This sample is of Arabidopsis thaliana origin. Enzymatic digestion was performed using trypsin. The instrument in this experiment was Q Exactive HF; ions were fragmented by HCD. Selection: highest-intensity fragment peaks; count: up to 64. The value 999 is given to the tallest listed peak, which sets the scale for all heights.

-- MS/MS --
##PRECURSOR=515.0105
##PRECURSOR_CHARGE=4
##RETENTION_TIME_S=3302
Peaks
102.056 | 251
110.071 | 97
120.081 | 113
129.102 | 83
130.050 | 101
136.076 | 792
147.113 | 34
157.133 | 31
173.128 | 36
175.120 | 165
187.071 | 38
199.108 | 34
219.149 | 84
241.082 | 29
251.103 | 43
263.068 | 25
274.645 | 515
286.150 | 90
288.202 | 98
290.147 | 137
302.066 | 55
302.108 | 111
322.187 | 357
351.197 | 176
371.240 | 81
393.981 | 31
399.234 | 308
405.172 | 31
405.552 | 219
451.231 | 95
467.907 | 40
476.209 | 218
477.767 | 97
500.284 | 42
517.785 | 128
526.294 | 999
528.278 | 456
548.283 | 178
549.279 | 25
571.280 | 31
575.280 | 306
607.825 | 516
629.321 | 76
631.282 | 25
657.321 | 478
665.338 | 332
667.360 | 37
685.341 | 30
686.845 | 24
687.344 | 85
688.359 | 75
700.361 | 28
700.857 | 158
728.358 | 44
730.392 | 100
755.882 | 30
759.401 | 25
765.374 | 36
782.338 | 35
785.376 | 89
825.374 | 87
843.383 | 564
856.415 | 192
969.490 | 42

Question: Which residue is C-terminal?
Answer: Arginine (R).

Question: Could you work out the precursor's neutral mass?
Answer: 2056.013 Da; that is (m/z − 1.00728) times 4.

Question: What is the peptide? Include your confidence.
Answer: RELEEADYPLRHPEFR
Confidence in the match: almost certain

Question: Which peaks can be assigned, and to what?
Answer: {"175.120": "y1 +R", "322.187": "y2 +F", "451.231": "y3 +E", "548.283": "y4 +P", "274.645": "y4²⁺", "685.341": "y5 +H", "477.767": "y7²⁺ +LR", "526.294": "y8²⁺ +P", "351.197": "y8³⁺", "607.825": "y9²⁺ +Y", "405.552": "y9³⁺", "665.338": "y10²⁺ +D", "700.857": "y11²⁺ +A", "765.374": "y12²⁺ +E", "286.150": "b2 +RE", "399.234": "b3 +L", "528.278": "b4 +E", "657.321": "b5 +E", "728.358": "b6 +A", "843.383": "b7 +D", "686.845": "b11²⁺", "517.785": "y8-NH3²⁺", "825.374": "b7-H2O", "371.240": "a3", "500.284": "a4", "629.321": "a5", "700.361": "a6", "187.071": "internal AD", "102.056": "immonium E", "110.071": "immonium H", "120.081": "immonium F", "136.076": "immonium Y"}